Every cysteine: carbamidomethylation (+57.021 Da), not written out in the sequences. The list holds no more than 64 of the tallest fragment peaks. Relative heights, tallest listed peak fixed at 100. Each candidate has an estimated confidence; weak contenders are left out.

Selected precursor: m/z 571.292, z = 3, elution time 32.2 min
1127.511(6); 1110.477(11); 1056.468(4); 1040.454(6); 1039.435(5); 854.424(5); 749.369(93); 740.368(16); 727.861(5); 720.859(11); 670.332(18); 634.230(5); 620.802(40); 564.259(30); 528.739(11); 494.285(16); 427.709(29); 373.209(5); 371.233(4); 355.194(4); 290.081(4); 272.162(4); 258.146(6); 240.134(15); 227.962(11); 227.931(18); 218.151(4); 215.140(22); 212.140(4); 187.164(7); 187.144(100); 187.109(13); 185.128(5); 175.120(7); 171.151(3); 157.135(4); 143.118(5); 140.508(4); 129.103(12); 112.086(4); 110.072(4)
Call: TLGTVIASDTSGDYRR
P(correct): 99%
Mods: none
Formula: C71H118N22O27
Calculated mass: 1710.8537 Da
Protein: Annexin (Anxa7, G5C7G6)
Fragment annotation:
175.120: y1
494.285: y3
427.709: y7(2+)
1056.468: y9
528.739: y9(2+)
1127.511: y10
564.259: y10(2+)
620.802: y11(2+)
670.332: y12(2+)
720.859: y13(2+)
749.369: y14(2+)
215.140: b2
272.162: b3
373.209: b4
1110.477: y10-NH3
740.368: y14-H2O(2+)
355.194: b4-H2O
187.144: a2
157.135: int(IA-CO)
185.128: int(IA)
240.134: int(GTV-H2O)
258.146: int(GTV)
371.233: int(LGTV)
112.086: R-NH3 immonium

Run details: Species in the dataset: Mus musculus and Heterocephalus glaber. The protease here was trypsin. Fragmentation was carried out by HCD, with Orbitrap Exploris 480 as the instrument.